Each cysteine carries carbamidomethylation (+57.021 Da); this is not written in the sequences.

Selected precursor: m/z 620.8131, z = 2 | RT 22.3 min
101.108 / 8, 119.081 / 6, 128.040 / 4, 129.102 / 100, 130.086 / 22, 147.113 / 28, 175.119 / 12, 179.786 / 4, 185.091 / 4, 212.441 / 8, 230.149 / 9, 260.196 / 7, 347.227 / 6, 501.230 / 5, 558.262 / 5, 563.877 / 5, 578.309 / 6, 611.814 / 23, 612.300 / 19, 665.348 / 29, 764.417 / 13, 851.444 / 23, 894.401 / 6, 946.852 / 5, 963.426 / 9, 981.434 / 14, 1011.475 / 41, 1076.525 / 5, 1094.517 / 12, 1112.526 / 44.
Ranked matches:
1. KTCSVSSSGSIK, 99%
Mods: only the fixed ones | Error: -1.0 ppm | Matched intensity: 88% | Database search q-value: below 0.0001 | Protein match: Protein phosphatase 1 regulatory subunit 29 (Elfn2, Q68FM6) | Residues: 630-641 | Protein's organism: Mus musculus
Peak assignments:
m/z 129.102: y1-H2O
m/z 1112.526: y11
m/z 1011.475: y10
m/z 665.348: y7
m/z 147.113: y1
m/z 611.814: parent-H2O++
m/z 851.444: y9
m/z 130.086: y1-NH3
m/z 612.300: parent-NH3++
m/z 981.434: b10
m/z 764.417: y8
m/z 1094.517: b11
m/z 963.426: b10-H2O
m/z 230.149: b2
m/z 101.108: a1
m/z 260.196: y2
m/z 894.401: b9
m/z 578.309: y6
m/z 347.227: y3
m/z 558.262: b5-H2O

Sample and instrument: Sample source (organism): Mus musculus. Sample conditions: genotype: wild type; material: forebrain; extract: integral membrane fraction (carbonate-extracted); time: adult. Proteolytic enzyme: trypsin.